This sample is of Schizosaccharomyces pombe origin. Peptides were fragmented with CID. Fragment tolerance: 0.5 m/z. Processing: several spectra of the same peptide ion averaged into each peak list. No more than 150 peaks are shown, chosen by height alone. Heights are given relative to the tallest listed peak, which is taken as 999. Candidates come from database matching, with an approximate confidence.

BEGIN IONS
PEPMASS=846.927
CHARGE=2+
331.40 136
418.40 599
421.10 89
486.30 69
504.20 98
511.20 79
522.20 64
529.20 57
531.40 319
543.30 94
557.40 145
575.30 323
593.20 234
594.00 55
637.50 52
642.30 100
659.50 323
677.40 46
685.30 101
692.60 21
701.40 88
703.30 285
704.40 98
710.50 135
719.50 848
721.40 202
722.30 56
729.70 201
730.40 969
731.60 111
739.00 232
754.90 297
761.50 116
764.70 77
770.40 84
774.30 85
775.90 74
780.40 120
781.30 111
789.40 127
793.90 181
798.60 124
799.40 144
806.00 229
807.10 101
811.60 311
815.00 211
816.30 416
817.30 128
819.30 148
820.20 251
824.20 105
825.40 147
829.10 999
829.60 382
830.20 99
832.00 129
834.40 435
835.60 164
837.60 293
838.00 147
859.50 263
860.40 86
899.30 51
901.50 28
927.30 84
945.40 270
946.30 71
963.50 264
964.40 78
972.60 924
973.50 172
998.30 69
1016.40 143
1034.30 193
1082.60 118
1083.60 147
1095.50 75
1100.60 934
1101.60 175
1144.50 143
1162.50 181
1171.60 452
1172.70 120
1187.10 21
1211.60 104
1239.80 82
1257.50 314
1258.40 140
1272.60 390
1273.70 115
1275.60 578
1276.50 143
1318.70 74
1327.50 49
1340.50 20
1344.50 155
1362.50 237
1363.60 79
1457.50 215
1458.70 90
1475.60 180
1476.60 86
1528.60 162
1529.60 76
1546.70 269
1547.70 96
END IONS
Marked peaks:
m/z 331.40: y3 +LAK
m/z 418.40: y4 +S
m/z 531.40: y5 +I
m/z 659.50: y6 +Q
m/z 730.40: y7 +A
m/z 859.50: y8 +E
m/z 972.60: y9 +L
m/z 1100.60: y10 +Q
m/z 1171.60: y11 +A
m/z 1272.60: y12 +T
m/z 710.50: y13 2+ +M[Oxidation]
m/z 739.00: y14 2+ +G
m/z 789.40: y15 2+ +T
m/z 421.10: b4
m/z 522.20: b5 +T
m/z 593.20: b6 +A
m/z 721.40: b7 +Q
m/z 834.40: b8 +L
m/z 963.50: b9 +E
m/z 1034.30: b10 +A
m/z 1162.50: b11 +Q
m/z 1275.60: b12 +I
m/z 1362.50: b13 +S
m/z 1475.60: b14 +L
m/z 1546.70: b15 +A
m/z 642.30: y6-NH3
m/z 1082.60: y10-H2O
m/z 1083.60: y10-NH3
m/z 504.20: b5-H2O
m/z 575.30: b6-H2O
m/z 703.30: b7-H2O
m/z 816.30: b8-H2O
m/z 945.40: b9-H2O
m/z 1016.40: b10-H2O
m/z 1144.50: b11-H2O
m/z 1257.50: b12-H2O
m/z 838.00: p-H2O 2+
m/z 722.30: b7 isotope
m/z 731.60: y7 isotope
m/z 817.30: b8-H2O isotope
m/z 835.60: b8 isotope
m/z 860.40: y8 isotope
m/z 964.40: b9 isotope
m/z 973.50: y9 isotope
m/z 1101.60: y10 isotope
m/z 1172.70: y11 isotope
m/z 1258.40: b12-H2O isotope
m/z 1273.70: y12 isotope
m/z 1276.50: b12 isotope
m/z 1363.60: b13 isotope
m/z 1547.70: b15 isotope
Leading candidate: DTGM[Oxidation]TAQLEAQISLAK - firm
Mods: oxidation on M4
Matched intensity: 61%
Protein: Signal recognition particle subunit srp68 (srp68, O74436)
Protein positions: 416-431
Protein's organism: Schizosaccharomyces pombe
Stretches of unproven order: none